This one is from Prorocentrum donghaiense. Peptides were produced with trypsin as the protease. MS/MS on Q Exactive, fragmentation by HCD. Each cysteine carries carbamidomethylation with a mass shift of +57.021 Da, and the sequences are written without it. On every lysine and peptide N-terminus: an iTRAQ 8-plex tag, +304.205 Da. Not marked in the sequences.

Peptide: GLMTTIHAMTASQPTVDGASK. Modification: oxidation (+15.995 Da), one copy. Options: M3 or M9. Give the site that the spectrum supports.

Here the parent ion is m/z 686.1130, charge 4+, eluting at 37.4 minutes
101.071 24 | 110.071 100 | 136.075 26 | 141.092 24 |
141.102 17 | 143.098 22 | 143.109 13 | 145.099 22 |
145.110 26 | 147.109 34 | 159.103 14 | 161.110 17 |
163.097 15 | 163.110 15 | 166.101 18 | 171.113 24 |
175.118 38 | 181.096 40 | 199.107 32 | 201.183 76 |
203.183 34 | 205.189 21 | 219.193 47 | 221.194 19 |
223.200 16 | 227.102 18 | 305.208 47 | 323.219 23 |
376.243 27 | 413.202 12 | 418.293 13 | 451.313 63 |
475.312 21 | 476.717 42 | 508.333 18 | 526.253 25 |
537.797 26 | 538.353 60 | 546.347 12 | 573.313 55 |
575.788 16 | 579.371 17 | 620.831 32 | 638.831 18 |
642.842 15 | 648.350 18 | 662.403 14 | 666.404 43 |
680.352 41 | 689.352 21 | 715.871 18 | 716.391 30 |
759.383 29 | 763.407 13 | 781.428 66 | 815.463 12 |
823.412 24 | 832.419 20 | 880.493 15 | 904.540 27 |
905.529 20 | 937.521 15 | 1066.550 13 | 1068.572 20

Checked against b7++ at 537.797, b8++ at 573.313 and b6 at 937.521: M3 fits, no fit for M9. M3 is the site: GLM(ox)TTIHAMTASQPTVDGASK.

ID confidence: 98%
Peak labels:
- imm. H, 110.071
- y5, 781.428
- y1, 451.313
- y2, 538.353
- b8++, 573.313
- whole tag, 305.208
- y4, 666.404
- b10-H2O++, 680.352
- b12-H2O++, 759.383
- b7++, 537.797
- b13-H2O++, 823.412
- imm. Q, 101.071
- b2, 475.312
- b10++, 689.352
- b13++, 832.419
- b11-H2O++, 715.871
- b9++, 638.831
- b6, 937.521
- y6, 880.493
- y5-H2O, 763.407